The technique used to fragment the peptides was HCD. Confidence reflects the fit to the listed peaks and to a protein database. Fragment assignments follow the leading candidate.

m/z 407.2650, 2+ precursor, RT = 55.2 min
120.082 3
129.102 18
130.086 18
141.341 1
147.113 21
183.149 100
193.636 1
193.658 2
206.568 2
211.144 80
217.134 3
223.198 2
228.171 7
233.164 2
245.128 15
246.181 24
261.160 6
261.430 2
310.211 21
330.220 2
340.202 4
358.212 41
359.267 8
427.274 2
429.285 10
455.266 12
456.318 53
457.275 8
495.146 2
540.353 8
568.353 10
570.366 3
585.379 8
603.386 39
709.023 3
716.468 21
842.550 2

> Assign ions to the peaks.
147.11 [y1 +K]; 246.18 [y2 +V]; 359.27 [y3 +L]; 456.32 [y4 +P]; 603.39 [y5 +F]; 716.47 [y6 +L]; 211.14 [b2 +PL]; 358.21 [b3 +F]; 455.27 [b4 +P]; 568.35 [b5 +L]; 129.10 [y1-H2O]; 130.09 [y1-NH3]; 228.17 [y2-H2O]; 340.20 [b3-H2O]; 183.15 [a2]; 330.22 [a3]; 540.35 [a5]; 217.13 [int(FP-CO)]; 233.16 [int(LF-CO)]; 245.13 [int(FP)]; 261.16 [int(LF)]; 310.21 [int(PLV)]; 120.08 [immonium F]

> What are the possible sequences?
PLFPLVK
Est. probability: 99%

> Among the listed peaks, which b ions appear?
b2, b3, b4 and b5.